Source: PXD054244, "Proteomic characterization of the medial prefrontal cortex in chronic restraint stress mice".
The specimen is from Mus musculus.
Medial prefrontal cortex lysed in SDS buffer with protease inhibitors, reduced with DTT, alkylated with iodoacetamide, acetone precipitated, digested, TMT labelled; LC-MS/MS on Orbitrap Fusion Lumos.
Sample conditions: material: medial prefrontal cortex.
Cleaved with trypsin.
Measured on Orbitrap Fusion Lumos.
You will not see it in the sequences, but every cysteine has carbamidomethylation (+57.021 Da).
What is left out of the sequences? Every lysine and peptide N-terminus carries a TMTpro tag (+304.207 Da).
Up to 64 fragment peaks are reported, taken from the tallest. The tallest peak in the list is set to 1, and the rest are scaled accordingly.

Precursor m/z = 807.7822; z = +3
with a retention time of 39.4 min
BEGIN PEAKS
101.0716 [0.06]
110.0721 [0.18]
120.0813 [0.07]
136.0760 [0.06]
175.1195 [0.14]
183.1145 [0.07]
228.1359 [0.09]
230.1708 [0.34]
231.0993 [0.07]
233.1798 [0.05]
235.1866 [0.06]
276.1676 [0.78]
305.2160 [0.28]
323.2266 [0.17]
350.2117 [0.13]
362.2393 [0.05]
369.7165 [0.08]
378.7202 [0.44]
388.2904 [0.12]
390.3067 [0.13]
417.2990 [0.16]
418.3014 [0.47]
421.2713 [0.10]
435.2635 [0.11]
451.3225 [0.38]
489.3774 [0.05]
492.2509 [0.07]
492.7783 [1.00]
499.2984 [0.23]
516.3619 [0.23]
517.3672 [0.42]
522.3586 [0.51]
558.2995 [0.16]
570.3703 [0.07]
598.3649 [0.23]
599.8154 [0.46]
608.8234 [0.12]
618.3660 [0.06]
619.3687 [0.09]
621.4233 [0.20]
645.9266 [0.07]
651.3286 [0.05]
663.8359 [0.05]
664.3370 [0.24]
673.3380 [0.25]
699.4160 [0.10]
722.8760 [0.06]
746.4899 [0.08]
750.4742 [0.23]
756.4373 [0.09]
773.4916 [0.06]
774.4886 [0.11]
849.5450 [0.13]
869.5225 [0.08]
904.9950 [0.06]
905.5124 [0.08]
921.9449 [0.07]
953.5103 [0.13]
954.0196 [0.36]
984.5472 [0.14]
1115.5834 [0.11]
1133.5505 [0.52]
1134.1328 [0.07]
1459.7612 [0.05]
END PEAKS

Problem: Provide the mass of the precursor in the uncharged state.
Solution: Result 2420.325 Da; calc: (m/z − 1.00728) × 3.

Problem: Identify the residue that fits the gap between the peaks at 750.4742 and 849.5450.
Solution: They sit 99.0708 apart, and that matches valine (V) (residue mass 99.0684).

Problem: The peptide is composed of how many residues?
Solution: 17 residues.

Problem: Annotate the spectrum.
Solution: 492.7783: b7(2+), 522.3586: y2, 599.8154: b9-H2O(2+), 378.7202: b5(2+), 451.3225: y1, 305.2160: intact tag, 673.3380: b10(2+), 664.3370: b10-H2O(2+), 598.3649: b3, 750.4742: y4, 499.2984: b2, 621.4233: y3, 110.0721: immonium H, 558.2995: b8(2+), 984.5472: b7, 953.5103: y15-NH3(2+), 350.2117: b4(2+), 849.5450: y5, 608.8234: b9(2+), 435.2635: b6(2+), 1115.5834: b8, 699.4160: b4, 228.1359: VQ internal, 756.4373: b5, 369.7165: b5-H2O(2+), 869.5225: b6, 570.3703: a3, 231.0993: TE internal, 101.0716: immonium Q, 722.8760: b11(2+), 362.2393: b1

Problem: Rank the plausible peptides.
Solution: GHVTGIDMTEVQVEVAK
Assignment confidence: very high, 99%

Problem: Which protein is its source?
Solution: Arsenite methyltransferase (As3mt, Q91WU5), residues 97 to 113.